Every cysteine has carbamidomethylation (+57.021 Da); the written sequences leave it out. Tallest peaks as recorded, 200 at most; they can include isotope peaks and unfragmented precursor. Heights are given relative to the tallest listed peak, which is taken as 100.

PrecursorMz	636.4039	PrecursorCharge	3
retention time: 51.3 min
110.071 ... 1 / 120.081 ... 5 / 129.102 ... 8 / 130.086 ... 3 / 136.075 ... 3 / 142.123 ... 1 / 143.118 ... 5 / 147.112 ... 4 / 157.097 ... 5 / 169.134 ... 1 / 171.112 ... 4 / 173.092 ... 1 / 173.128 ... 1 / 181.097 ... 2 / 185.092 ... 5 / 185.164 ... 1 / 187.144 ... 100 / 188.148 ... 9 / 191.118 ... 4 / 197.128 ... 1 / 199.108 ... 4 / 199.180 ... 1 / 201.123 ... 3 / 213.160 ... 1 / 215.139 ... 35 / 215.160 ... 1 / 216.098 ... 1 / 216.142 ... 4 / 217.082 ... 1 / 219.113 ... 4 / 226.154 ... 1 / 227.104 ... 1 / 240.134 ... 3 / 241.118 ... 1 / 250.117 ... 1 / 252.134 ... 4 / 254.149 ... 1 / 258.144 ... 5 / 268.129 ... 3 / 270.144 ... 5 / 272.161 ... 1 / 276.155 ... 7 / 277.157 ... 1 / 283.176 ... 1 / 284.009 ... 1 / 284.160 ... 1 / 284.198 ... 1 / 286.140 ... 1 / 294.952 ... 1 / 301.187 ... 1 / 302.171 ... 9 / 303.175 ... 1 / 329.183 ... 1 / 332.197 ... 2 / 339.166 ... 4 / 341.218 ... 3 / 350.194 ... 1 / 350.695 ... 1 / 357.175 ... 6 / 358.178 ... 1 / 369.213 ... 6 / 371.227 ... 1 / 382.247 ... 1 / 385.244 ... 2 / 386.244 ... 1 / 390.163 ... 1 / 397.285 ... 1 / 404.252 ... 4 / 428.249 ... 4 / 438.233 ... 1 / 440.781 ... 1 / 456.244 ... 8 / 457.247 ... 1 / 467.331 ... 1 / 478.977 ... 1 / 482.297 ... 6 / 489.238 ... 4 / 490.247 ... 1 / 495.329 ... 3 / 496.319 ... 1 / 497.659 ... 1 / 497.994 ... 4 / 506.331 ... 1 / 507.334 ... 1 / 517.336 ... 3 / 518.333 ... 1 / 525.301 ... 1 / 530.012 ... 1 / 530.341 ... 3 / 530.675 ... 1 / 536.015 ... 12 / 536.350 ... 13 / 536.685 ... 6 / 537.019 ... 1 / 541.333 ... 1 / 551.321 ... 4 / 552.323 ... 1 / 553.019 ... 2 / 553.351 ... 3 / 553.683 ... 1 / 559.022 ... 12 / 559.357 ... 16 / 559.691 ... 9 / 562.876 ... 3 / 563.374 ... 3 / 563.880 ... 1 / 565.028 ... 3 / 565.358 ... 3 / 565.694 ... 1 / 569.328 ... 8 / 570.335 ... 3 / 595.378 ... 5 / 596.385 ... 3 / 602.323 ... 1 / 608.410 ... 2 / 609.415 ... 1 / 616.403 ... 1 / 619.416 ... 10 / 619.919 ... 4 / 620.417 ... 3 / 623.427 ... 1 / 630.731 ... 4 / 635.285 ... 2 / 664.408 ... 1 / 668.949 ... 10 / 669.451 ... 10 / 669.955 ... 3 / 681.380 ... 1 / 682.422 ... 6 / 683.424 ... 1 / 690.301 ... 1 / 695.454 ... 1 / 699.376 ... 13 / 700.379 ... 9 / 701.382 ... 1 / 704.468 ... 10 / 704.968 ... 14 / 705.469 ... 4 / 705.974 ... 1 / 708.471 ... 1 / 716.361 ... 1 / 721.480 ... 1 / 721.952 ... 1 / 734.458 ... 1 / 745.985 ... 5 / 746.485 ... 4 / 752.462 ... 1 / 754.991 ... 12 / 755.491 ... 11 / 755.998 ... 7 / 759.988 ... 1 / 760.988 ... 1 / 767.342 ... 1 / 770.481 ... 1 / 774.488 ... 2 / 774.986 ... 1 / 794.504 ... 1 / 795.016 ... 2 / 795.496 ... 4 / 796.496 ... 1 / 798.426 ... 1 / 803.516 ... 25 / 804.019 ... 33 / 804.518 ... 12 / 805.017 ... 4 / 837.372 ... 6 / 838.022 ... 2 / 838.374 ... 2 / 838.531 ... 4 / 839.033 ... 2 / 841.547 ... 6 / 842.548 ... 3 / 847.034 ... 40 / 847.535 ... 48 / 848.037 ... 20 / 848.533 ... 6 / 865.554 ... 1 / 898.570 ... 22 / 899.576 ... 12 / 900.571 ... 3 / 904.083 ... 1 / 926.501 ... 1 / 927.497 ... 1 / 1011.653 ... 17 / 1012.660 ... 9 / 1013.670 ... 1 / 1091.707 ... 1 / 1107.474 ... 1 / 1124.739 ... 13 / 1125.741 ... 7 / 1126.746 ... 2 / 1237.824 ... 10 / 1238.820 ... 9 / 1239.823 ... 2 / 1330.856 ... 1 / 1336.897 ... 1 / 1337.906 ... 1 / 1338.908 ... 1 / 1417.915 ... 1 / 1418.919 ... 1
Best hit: TLSPTAVLILGPKVIKEK - 99%
Theoretical neutral mass: 1906.1867 Da; Cleavages seen: 15 of 17; Precursor neutral mass: 1906.190 Da; Residues the ladder does not order: T1-L2, P12-K13
Annotated peaks: y1 147.112 | y2 276.155 | y3 404.252 | y4 517.336 | y5 616.403 | y7 841.547 | y8 898.570 | y9 1011.653 | y9^2 506.331 | y10 1124.739 | y10^2 562.876 | y11 1237.824 | y11^2 619.416 | y12 1336.897 | y12^2 668.949 | y13^2 704.468 | y14^2 754.991 | y15^2 803.516 | y15^3 536.015 | y16^2 847.034 | y16^3 565.028 | b2 215.139 | b3 302.171 | y1-H2O 129.102 | y1-NH3 130.086 | y2-H2O 258.144 | y8-H2O^2 440.781 | y14-H2O^2 745.985 | y15-H2O^2 794.504 | y16-H2O^2 838.022 | y16-NH3^2 838.531 | b2-H2O 197.128 | b3-H2O 284.160 | a2 187.144 | p-NH3^3 630.731 | int AV-CO 143.118 | int SP-CO 157.097 | int AV 171.112 | int TA 173.092 | int LS-CO 173.128 | int PT-H2O 181.097 | int SP 185.092 | int VL-CO 185.164 | int PT 199.108 | int LS 201.123 | int VL 213.160 | int PK 226.154 | int PTA-H2O 252.134 | int TAV-H2O 254.149 | int SPT-H2O 268.129 | int PTA 270.144 | int TAV 272.161 | int GPK 283.176 | int AVL 284.198 | int SPT 286.140 | int SPTA 357.175 | int PTAV 369.213 | int IKE 371.227 | int GPKV 382.247 | int TAVL 385.244 | int PTAVL 482.297 | int PTAVLI 595.378 | a2+i 188.148 | b2+i 216.142 | y2+i 277.157 | b3+i 303.175 | int SPTA+i 358.178 | int TAVL+i 386.244 | y15^3+i 536.350 | y15^3+2i 536.685 | y15^3+3i 537.019 | y10^2+i 563.374 | y10^2+2i 563.880 | y16^3+i 565.358 | y16^3+2i 565.694 | int PTAVLI+i 596.385 | y11^2+i 619.919 | y11^2+2i 620.417 | y12^2+i 669.451 | y12^2+2i 669.955 | y13^2+i 704.968 | y13^2+2i 705.469 | y13^2+3i 705.974 | y14-H2O^2+i 746.485 | y14^2+i 755.491 | y14^2+2i 755.998 | y15^2+i 804.019 | y15^2+2i 804.518 | y15^2+3i 805.017 | y16-NH3^2+i 839.033 | y7+i 842.548 | y16^2+i 847.535 | y16^2+2i 848.037 | y16^2+3i 848.533 | y8+i 899.576 | y8+2i 900.571 | y9+i 1012.660 | y9+2i 1013.670 | y10+i 1125.741 | y10+2i 1126.746 | y11+i 1238.820 | y11+2i 1239.823 | y12+i 1337.906 | y12+2i 1338.908

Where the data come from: Sample source (organism): Homo sapiens. Dissociation method: HCD.